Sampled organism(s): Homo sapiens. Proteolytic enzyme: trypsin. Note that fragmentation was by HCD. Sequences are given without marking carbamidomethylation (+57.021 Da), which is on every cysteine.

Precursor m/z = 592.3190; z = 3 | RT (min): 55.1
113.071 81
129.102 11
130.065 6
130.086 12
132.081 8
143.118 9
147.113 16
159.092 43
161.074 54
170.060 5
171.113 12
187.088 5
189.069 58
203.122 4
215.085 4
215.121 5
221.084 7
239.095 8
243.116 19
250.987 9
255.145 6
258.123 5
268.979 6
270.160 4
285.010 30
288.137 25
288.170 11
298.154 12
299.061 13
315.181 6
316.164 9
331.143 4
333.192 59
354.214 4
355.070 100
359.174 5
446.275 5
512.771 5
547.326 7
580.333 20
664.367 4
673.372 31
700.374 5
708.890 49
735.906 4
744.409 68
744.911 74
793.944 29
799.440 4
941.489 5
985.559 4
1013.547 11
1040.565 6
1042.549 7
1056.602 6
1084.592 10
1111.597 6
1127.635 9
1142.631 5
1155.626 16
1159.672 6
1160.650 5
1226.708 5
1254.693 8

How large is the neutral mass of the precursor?
Subtract 1.00728 from the m/z and multiply the result by 3: 1773.935 Da.

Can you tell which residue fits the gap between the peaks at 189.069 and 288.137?
Spacing 99.068 -> valine (V), residue mass 99.068.

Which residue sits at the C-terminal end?
That is lysine (K).

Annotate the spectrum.
y1: 147.113
y2: 333.192
y3: 446.275
y4: 547.326
y9++: 580.333
y10++: 673.372
y11++: 708.890
y12++: 744.409
y13++: 793.944
b2: 189.069
b3: 288.137
b4: 359.174
y1-H2O: 129.102
y1-NH3: 130.086
y2-H2O: 315.181
y2-NH3: 316.164
y9-NH3: 1142.631
y10-H2O++: 664.367
y11-NH3++: 700.374
a2: 161.074
internal-VA-CO: 143.118
internal-VA: 171.113
internal-AW: 258.123
imm(W): 159.092
y12++ isotope: 744.911

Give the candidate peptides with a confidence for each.
GMVAAWSQRLQTIWK
Match probability: 0.99
Other candidates: -

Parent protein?
Ribosyldihydronicotinamide dehydrogenase [quinone] (NQO2, P16083), residues 203 to 217.

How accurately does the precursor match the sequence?
Compared with the calculated m/z (592.3189), the error amounts to +0.2 ppm.

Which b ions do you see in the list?
b2, b3 and b4.